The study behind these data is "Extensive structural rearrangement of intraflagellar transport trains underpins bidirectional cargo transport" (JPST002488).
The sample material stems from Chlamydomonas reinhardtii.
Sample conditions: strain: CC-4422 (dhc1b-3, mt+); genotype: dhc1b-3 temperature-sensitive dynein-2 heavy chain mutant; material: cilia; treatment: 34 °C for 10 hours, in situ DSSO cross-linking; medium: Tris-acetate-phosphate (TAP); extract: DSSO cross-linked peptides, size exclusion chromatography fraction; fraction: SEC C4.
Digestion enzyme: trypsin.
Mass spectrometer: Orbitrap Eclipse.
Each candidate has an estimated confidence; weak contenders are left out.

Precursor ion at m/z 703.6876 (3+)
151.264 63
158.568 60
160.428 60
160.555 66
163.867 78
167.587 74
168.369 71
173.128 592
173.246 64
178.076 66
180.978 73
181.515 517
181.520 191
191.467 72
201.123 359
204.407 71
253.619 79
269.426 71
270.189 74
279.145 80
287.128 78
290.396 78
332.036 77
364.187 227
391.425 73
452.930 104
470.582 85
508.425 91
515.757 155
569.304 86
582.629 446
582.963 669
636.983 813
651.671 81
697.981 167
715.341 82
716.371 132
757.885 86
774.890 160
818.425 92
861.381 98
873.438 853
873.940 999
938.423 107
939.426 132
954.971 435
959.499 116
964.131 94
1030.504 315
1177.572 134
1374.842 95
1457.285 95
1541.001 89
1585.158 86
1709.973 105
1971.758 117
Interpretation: SIYPTANGKFPDEINDSLK, probability 0.90
Molecular formula: C94H145N23O32 | Calculated mass: 2108.0426 Da | Matched intensity: 59% | Backbone bonds with an ion: 5 of 18 | Source protein: Peptidyl-prolyl cis-trans isomerase (CHLRE_02g106150v5, A8I427) | Location: 65-83 | Species: Chlamydomonas reinhardtii
Peak identities: y7 at 818.425, y9 +PD at 1030.504, y9^2+ at 515.757, y10 +F at 1177.572, y16^2+ at 873.438, y16^3+ at 582.629, y17^2+ +Y at 954.971, y17^3+ at 636.983, b2 +SI at 201.123, b3 +Y at 364.187, a2 at 173.128, internal-PTANGK at 569.304, y16^3+ isotope at 582.963, y16^2+ isotope at 873.940